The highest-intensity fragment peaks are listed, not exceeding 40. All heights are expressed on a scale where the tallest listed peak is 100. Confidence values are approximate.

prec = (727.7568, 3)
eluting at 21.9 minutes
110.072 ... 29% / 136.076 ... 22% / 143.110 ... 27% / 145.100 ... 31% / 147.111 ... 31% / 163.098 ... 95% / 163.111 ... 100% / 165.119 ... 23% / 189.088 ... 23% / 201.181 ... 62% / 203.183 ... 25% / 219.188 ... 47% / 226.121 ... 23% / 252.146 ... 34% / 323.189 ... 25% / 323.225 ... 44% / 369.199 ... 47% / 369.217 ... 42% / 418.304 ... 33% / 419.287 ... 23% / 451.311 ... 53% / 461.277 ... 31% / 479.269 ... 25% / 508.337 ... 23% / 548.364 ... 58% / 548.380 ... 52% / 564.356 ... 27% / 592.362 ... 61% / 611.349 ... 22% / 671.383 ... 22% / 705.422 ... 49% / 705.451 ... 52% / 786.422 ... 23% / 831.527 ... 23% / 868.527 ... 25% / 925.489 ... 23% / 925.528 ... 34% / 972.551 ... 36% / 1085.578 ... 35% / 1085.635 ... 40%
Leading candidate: [iTRAQ8plex]-SSIIYGPQTVSPVPK[iTRAQ8plex]
Confidence in the match: 0.99
Neutral mass: 2180.249 Da; Residues whose order the peaks leave open: S1-S2, Y5-G6, P7-V10, S11-V13
Labelled peaks: imm. Y 136.076; y1 451.311; b2 479.269; y2 548.364; a3 564.356; b3 592.362; b4 705.451; y5 831.527; b6 925.528

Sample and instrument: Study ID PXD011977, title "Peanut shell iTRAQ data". Organism(s): Arachis hypogaea. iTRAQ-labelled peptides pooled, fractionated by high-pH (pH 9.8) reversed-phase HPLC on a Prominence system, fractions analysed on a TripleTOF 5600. Experimental condition: run type: fraction series; material: shell; extract: high-pH reversed-phase peptide fraction; itraq channels: mixed treatment conditions. Digestion of the proteins employed trypsin. What were the spectra measured on? TripleTOF 5600.